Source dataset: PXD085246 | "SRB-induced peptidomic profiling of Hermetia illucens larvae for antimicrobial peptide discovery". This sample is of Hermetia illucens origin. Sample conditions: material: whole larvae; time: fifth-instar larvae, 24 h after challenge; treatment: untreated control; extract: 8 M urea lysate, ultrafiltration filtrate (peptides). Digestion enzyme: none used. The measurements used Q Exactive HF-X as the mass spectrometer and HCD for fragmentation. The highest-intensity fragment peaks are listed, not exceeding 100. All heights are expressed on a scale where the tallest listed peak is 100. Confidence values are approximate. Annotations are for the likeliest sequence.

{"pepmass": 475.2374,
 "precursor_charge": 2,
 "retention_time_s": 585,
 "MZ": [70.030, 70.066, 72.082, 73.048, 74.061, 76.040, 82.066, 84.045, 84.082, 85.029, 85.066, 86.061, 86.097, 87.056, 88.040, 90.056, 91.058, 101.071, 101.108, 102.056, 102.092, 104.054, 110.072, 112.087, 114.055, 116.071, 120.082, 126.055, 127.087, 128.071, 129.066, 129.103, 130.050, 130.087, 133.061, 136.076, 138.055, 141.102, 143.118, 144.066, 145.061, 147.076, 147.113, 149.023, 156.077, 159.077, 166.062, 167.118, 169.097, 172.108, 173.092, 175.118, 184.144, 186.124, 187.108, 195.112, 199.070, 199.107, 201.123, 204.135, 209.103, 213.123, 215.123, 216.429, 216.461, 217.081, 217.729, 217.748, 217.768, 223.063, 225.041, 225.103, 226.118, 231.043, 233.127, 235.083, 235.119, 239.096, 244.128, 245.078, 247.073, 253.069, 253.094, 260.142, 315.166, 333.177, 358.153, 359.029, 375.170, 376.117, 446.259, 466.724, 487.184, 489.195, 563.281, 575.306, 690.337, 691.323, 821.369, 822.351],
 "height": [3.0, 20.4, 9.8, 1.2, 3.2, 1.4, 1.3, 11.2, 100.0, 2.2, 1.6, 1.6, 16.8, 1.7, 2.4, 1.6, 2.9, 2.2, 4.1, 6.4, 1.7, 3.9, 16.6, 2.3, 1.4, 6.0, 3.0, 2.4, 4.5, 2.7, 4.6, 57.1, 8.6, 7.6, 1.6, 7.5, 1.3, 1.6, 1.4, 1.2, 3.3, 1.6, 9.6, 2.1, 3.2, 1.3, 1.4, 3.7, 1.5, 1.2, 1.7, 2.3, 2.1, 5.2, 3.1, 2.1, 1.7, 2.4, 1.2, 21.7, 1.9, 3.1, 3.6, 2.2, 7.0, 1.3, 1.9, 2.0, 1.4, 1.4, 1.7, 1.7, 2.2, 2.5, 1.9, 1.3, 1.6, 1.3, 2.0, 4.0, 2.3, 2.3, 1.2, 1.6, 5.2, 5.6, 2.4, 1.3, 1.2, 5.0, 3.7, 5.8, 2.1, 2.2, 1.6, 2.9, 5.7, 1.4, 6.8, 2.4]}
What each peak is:
84.045 imm. E-H2O
84.082 imm. K-NH3
86.097 imm. L/I
88.040 imm. D
101.108 a(1)
102.056 imm. E
104.054 imm. M
129.103 y(1)-H2O
130.087 y(1)-NH3
147.113 y(1)
186.124 y(2)-H2O
187.108 y(2)-NH3
204.135 y(2)
215.123 y(4)-NH3²⁺
260.142 b(2)
315.166 y(3)-H2O
333.177 y(3)
375.170 b(3)
376.117 int. MDE
446.259 y(4)
466.724 parent-NH3²⁺
487.184 b(4)-NH3
575.306 y(5)
690.337 y(6)
821.369 y(7)
Best hit: KMDELEGK
Assignment confidence: 99%
PTMs: none; Elemental formula: C39H68N10O15S; Theoretical neutral mass: 948.4586 Da; Precursor mass error: +1.7 ppm; Explained intensity: 58%; Backbone bonds with an ion: 7 of 7; Species: Hermetia illucens; Neutral mass: 948.460 Da; Stretches of unproven order: none